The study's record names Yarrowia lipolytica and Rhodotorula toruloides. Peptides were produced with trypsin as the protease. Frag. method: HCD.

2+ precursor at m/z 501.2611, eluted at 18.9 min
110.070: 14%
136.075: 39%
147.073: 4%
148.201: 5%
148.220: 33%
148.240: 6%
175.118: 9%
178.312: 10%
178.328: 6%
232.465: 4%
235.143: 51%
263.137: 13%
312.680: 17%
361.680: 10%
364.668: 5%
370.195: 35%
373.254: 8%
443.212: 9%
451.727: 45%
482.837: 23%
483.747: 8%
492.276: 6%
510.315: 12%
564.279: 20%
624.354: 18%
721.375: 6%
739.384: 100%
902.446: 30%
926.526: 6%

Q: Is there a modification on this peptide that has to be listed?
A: No, none to report.

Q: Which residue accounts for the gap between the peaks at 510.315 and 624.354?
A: Observed 114.039, residue mass 114.043, matched to asparagine (N).

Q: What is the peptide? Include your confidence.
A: {"VYDNHVVR": 0.99}

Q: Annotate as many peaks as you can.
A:
y6 739.384
a2 235.143
y7^2 451.727
immonium Y 136.075
y6^2 370.195
y7 902.446
y5 624.354
y5^2 312.680
immonium H 110.070
b2 263.137
y4 510.315
y6-17^2 361.680
y1 175.118
y7-17^2 443.212
y3 373.254
y6-18 721.375
b6^2 364.668

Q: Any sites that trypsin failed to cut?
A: Zero missed sites.

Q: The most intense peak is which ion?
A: m/z 739.384 is y6: the last 6 residues (DNHVVR), charge 1+.